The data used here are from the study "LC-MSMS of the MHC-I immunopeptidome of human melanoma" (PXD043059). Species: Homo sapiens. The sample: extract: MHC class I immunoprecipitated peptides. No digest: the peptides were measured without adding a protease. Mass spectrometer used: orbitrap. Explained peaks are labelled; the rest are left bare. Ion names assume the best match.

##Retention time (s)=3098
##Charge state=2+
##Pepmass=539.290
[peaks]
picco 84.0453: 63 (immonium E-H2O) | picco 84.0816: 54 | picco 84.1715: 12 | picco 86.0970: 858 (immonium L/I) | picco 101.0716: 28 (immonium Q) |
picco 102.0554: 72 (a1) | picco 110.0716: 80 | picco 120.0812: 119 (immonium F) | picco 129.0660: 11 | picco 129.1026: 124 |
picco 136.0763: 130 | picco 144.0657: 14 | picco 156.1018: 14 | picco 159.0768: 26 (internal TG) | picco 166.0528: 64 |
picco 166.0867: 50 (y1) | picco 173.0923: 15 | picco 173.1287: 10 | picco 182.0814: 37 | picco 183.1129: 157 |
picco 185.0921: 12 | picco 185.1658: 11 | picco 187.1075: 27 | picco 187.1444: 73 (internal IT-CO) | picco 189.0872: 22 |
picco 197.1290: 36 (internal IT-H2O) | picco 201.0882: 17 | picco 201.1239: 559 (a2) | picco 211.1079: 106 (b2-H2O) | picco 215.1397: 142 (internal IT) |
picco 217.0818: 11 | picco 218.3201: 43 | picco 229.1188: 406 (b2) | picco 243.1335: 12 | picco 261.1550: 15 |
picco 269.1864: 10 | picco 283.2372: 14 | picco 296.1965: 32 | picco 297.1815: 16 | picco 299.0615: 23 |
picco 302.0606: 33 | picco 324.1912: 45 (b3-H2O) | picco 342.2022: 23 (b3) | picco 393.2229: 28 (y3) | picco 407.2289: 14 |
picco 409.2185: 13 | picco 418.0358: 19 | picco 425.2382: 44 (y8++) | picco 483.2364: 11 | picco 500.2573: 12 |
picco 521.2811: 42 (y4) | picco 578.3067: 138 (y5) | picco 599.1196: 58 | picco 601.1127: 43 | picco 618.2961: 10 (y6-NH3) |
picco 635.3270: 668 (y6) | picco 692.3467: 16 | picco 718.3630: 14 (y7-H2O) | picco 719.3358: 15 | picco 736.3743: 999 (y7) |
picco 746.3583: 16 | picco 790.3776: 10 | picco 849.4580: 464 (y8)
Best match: EVITGGQRAF
Confidence: 0.99
Not ruled out: none found
PTMs: none | Formula: C47H76N14O15 | Monoisotopic mass: 1076.5615 Da | Backbone bonds with an ion: 7 of 9 | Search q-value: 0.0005